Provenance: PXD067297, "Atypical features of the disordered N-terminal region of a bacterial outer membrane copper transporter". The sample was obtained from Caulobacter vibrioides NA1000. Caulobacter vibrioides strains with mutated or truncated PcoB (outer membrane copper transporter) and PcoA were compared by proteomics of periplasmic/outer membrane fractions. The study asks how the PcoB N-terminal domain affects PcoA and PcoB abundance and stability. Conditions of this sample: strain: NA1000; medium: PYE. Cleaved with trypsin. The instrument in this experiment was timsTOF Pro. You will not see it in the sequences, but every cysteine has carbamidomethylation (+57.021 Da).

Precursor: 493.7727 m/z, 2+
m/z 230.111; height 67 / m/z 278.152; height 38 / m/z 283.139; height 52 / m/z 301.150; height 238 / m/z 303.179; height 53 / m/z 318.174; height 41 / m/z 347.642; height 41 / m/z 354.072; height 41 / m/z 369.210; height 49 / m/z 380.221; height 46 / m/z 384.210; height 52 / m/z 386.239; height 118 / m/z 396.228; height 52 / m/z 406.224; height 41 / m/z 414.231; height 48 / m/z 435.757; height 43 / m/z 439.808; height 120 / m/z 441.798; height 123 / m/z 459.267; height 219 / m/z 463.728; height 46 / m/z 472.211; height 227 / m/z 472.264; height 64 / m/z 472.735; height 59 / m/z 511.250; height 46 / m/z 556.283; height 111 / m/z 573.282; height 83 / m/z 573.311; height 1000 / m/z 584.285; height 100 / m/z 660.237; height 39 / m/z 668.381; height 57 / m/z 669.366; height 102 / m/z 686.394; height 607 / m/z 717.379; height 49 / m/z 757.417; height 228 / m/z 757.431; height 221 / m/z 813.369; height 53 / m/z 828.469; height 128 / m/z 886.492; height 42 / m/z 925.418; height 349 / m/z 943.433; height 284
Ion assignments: b3 at 230.111, b4-H2O at 283.139, b4 at 301.150, y3 at 303.179, a5 at 386.239, b5-H2O at 396.228, y9-NH3 2+ at 406.224, b5 at 414.231, y5 at 459.267, b6-NH3 at 511.250, y6-NH3 at 556.283, y6 at 573.311, y7-NH3 at 669.366, y7 at 686.394, y8 at 757.431, y9 at 828.469
ID: TGAALNGVAGR, 99%
Modifications: none | Chemical formula: C40H71N15O14 | Mass error: +0.4 ppm | Matched intensity: 58% | Protein match: Methyl-accepting chemotaxis protein (CCNA_02935, A0A0H3CDH1) | Measured neutral mass: 985.531 Da | Order not fixed by the main ion series: T1-G2, G7-V8, A9-R11